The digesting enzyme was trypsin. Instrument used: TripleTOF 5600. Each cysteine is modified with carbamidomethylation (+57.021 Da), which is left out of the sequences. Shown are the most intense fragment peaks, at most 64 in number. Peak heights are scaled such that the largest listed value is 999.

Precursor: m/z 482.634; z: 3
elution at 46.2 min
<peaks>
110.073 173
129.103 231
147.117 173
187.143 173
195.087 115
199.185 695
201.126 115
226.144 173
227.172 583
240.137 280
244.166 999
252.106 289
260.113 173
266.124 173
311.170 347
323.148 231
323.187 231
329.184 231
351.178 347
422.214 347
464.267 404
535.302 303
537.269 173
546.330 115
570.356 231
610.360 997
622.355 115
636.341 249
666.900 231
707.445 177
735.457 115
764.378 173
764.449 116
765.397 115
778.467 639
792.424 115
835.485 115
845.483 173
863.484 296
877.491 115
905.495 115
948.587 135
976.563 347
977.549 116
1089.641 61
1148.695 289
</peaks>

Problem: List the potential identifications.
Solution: LLAGVTIAHGGVIPK, 99%

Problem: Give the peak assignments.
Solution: 244.166 = y2, 570.356 = y6, 778.467 = y8, 546.330 = y11(2+), 1148.695 = y12, 610.360 = y13(2+), 666.900 = y14(2+), 227.172 = b2, 1089.641 = b12, 129.103 = y1-H2O, 252.106 = int. HGG, 266.124 = int. AHG, 329.184 = int. AGVT, 351.178 = int. HGGV, 110.073 = Imm-H

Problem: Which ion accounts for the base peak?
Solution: Identity of m/z 244.166: y2 - the last 2 residues (PK), charge 1+.

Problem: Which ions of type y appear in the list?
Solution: y2, y6, y8, y11, y12, y13 and y14.